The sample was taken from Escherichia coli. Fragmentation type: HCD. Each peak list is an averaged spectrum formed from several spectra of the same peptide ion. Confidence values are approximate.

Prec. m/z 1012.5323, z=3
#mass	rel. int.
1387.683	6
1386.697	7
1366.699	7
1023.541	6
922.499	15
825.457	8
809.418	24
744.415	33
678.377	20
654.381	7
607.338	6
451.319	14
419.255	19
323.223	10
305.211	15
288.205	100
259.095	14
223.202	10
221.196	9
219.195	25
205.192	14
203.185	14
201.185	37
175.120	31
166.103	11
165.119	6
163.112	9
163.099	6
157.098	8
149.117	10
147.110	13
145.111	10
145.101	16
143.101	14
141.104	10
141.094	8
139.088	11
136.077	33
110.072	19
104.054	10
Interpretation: (itraq8)-NSTAMLTTFN(deam)EVNMK(itraq8)PIMDLR (probable, 95%); or (itraq8)-NSTAMLTTFNEVN(deam)MK(itraq8)PIMDLR (outside chance, 5%)
The peaks do not settle the modification site.
Monoisotopic mass: 3034.5751 Da
Intensity explained: 48%
Cleavages seen: 11 of 20
From protein: Dihydrolipoyllysine-residue succinyltransferase component of 2-oxoglutarate dehydrogenase complex (sucB, P0AFG6)
Location: 197-217
Ions assigned, assuming the first:
y1 175.120
y2 288.205
y6 744.415
y8^2 654.381
y11^2 825.457
b1 419.255
b3 607.338
b4 678.377
b5 809.418
b6 922.499
b7 1023.541
b10 1386.697
immonium M 104.054
intact tag 305.211
b10 M+1 1387.683